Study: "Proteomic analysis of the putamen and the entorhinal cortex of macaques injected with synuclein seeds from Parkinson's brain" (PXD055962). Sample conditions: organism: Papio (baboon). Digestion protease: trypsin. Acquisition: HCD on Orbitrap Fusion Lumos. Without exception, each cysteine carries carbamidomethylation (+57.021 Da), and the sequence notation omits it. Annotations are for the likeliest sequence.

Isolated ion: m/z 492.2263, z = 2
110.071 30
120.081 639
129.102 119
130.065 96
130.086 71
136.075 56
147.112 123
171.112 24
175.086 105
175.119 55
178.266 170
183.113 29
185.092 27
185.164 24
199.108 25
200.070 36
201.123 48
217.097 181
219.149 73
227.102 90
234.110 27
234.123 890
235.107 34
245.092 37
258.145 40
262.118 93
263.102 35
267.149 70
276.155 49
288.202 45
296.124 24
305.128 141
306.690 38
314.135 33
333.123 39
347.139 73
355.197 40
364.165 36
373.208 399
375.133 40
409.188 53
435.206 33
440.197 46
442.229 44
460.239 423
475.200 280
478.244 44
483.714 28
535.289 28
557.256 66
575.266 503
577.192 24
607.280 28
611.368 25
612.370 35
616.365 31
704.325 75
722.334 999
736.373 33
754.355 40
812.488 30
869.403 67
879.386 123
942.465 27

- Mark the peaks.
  {"y6": 722.33, "a2": 234.12, "imm F": 120.08, "y5": 575.27, "y4": 460.24, "y3": 373.21, "y1": 147.11, "y1-H2O": 129.10, "b2": 262.12, "PE internal": 227.10, "y6-H2O": 704.33, "y1-NH3": 130.09, "y7": 869.40, "y5-H2O": 557.26, "b3": 409.19, "y2": 276.16, "y4-H2O": 442.23, "y2-H2O": 258.15, "y3-H2O": 355.20, "b2-NH3": 245.09, "FD internal": 263.10, "FD-CO internal": 235.11, "SPE internal": 314.14, "y7^2": 435.21, "parent-NH3^2": 483.71, "SP internal": 185.09, "PE-CO internal": 199.11, "SPE-H2O internal": 296.12}

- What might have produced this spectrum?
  {"NFFDSPEK": 0.99}

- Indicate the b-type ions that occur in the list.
  b2 and b3.